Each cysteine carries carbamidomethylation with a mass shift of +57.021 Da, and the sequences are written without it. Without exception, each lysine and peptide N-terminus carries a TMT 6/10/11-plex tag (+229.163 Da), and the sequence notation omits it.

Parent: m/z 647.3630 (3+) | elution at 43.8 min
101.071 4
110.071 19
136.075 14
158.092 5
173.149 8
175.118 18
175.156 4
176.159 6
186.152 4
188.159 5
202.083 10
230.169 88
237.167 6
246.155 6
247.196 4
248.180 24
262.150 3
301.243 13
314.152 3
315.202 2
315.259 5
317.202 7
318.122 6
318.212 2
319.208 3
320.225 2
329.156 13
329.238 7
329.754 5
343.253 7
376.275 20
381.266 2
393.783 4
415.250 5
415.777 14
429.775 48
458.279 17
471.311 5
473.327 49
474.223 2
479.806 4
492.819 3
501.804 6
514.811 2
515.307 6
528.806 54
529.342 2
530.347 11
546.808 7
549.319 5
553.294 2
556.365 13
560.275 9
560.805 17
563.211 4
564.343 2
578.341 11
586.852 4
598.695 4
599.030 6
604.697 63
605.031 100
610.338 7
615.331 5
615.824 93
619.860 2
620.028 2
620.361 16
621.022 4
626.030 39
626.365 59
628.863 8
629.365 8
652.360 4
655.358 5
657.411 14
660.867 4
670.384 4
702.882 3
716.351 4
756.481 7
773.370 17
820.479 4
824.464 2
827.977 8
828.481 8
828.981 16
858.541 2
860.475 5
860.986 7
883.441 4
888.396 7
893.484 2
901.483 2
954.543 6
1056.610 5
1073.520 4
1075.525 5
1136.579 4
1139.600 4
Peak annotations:
230.169,intact tag
237.167,y2 2+
301.243,a1
329.238,b1
376.275,y1
429.775,b4 2+
473.327,y2
556.365,y3-CH4SO
560.805,b6 2+
610.338,b7 2+
620.361,y3
626.030,parent-CH4SO 3+
626.365,parent-CH4SO 3+ isotope
657.411,y4-CH4SO
660.867,b8 2+
756.481,y5-CH4SO
820.479,y5
858.541,b4
1056.610,b6-CH4SO
ID: VKGDM(ox)DVTM(ox)PK
Reliability: near certain
Not ruled out: nothing close
Modifications: oxidation on M5 and oxidation on M9
Molecular formula: C75[13C]12H149N16[15N]3O25S2
Calculated mass: 1939.0727 Da
Matched intensity: 35%
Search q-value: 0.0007
From protein: AHNAK nucleoprotein (Ahnak, E9Q616)
Position in protein: 1779-1789
Taxon: Mus musculus
Precursor neutral mass: 1939.067 Da
Residues whose order the peaks leave open: K2-D4, M5-D6

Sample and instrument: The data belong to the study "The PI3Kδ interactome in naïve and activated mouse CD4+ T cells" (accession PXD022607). Species of origin: Mus musculus. Recorded for this sample: material: CD4+ T cell blasts; extract: streptavidin affinity purification; mixed: p110δ-AviTag vs control pull-down, unstimulated vs TCR-stimulated. The proteins underwent trypsin digestion. Measured on Q Exactive Plus (HCD).